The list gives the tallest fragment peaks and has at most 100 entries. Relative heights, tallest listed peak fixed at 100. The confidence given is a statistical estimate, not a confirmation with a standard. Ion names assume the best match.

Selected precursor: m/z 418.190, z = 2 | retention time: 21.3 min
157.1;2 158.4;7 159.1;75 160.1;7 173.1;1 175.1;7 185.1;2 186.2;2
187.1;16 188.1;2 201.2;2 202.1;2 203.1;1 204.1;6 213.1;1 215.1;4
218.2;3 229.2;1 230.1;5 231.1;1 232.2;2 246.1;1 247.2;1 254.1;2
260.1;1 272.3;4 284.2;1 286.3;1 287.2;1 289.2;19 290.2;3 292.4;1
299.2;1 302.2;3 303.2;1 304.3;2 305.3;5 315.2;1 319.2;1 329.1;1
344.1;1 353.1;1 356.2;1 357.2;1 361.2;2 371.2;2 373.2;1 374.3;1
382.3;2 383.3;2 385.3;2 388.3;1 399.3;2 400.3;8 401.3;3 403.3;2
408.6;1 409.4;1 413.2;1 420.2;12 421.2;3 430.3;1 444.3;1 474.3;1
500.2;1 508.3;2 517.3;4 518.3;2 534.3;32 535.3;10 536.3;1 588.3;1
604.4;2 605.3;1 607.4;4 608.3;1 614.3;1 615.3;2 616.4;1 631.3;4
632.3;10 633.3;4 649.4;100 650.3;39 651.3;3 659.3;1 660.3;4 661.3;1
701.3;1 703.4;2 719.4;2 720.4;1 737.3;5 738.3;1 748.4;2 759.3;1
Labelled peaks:
175.1 → y(1) +R
289.2 → y(3) +GG
420.2 → y(4) +M
534.3 → y(5) +N
649.4 → y(6) +D
187.1 → b(2) +SV
302.2 → b(3) +D
215.1 → y(2)-NH3
272.3 → y(3)-NH3
403.3 → y(4)-NH3
517.3 → y(5)-NH3
631.3 → y(6)-H2O
632.3 → y(6)-NH3
159.1 → a(2)
421.2 → y(4) M+1
518.3 → y(5)-NH3 M+1
535.3 → y(5) M+1
633.3 → y(6)-NH3 M+1
650.3 → y(6) M+1
Proposed sequence: SVDNMGGR (secure, 99%)
Monoisotopic mass: 834.3654 Da; Precursor neutral mass: 834.365 Da; Stretches of unproven order: S1-V2

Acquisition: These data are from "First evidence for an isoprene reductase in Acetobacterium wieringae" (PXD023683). Conditions of this sample: organism: enrichment culture (Acetobacterium wieringae and Comamonas sp.); material: cells; medium: H2/bicarbonate minimal medium; treatment: no isoprene; time: 10 days. The peptides result from digestion with trypsin. The mass spectrometer used was Orbitrap Fusion Lumos, with HCD as the fragmentation method. Low-resolution MS/MS; allow 0.5 m/z on fragment masses.